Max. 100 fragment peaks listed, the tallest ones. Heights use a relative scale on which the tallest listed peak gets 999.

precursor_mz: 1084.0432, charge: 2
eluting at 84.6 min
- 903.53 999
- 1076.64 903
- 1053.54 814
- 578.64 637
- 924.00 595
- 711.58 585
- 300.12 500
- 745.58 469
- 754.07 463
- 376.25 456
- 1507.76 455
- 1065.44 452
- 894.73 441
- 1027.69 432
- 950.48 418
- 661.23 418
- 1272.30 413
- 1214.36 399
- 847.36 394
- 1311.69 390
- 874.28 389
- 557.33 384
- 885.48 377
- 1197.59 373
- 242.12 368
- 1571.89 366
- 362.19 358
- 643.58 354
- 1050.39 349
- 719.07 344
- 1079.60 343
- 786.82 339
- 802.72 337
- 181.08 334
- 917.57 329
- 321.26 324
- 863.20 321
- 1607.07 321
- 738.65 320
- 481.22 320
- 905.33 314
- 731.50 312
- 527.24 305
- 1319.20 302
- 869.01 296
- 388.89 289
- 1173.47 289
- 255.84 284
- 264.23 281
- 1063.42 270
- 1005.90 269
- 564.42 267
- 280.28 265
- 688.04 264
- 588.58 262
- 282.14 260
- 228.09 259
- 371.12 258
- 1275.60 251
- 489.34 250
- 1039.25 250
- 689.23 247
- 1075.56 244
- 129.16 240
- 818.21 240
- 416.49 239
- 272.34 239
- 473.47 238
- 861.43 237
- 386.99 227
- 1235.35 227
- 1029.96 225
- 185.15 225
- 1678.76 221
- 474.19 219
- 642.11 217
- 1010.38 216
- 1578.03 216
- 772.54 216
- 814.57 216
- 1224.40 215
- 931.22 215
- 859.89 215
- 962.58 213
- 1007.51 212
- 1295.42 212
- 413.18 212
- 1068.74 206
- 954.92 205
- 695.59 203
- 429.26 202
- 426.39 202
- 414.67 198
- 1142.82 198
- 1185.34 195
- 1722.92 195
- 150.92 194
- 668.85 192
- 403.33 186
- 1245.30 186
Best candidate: VSSALDSPVNFFTAQNLSNR [highly likely]
Mods: none
Chemical formula: C94H147N27O32
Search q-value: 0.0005
Measured neutral mass: 2166.072 Da
Order not fixed by the main ion series: V1-S7, P8-V9, T13-A14, Q15-N16, S18-R20
Peaks accounted for:
* 376.25 = y3
* 489.34 = y4
* 731.50 = y6
* 903.53 = y8
* 1197.59 = y10
* 1311.69 = y11
* 1507.76 = y13
* 1678.76 = b16

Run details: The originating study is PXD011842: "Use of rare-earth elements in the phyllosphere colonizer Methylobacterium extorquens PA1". Sample species: Methylorubrum extorquens PA1. Recorded for this sample: strain: PA1; material: bacterial cells. The digest was prepared with trypsin. These are HCD spectra acquired on Orbitrap Fusion. Low-resolution MS/MS; allow 0.5 m/z on fragment masses.